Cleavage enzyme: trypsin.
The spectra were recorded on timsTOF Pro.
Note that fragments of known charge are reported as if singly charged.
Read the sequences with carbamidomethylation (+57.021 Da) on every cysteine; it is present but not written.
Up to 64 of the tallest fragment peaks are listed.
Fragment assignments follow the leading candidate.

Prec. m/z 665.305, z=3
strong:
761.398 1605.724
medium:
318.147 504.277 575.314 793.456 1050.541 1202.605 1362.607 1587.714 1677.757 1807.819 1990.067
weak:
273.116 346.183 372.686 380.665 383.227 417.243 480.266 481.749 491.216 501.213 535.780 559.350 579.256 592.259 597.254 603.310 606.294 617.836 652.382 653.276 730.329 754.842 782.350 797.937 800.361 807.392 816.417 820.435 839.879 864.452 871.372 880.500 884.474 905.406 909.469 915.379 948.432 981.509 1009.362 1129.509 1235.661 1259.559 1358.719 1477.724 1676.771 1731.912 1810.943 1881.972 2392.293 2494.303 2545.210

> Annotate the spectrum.
491.216 y5 | 592.259 y6 | 800.361 y8 | 915.379 y9 | 1129.509 y11 | 754.842 y14^2 | 1605.724 y15 | 1676.771 y16 | 1807.819 y17 | 318.147 b3 | 782.350 y8-18 | 1587.714 y15-18 | 948.432 b9-18 | 346.183 internal-MTI

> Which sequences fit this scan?
- SVMAPFTMTIDAHTN[+0.9840]GN[+0.9840]GK | 90%